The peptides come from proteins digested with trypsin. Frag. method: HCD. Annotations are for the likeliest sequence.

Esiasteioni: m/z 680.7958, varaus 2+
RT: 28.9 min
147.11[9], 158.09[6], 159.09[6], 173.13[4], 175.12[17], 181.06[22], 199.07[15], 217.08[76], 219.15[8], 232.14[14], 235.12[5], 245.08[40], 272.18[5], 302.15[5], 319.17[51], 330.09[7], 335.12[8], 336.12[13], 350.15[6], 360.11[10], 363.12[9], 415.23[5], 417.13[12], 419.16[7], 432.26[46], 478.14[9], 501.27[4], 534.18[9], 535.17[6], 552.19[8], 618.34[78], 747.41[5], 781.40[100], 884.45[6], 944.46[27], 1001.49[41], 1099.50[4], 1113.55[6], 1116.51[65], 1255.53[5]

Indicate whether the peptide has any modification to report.
No, none.

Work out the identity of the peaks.
ion	m/z
y1 +R	175.12
y2 +G	232.14
y3 +S	319.17
y4 +I	432.26
y5 +W	618.34
y6 +Y	781.40
y7 +Y	944.46
y8 +G	1001.49
y9 +D	1116.51
b2 +DE	245.08
b3 +D	360.11
b4 +G	417.13
y1-NH3	158.09
y3-NH3	302.15
y4-NH3	415.23
a2	217.08
DGY internal	336.12
YW internal	350.15
immonium W	159.09

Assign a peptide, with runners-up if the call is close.
DEDGYYWISGR - 0.99

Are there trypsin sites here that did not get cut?
There are none.

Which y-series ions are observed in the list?
y1, y2, y3, y4, y5, y6, y7, y8 and y9.

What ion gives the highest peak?
The m/z 781.40 peak is y6, meaning the last 6 residues (YWISGR), charge 1+.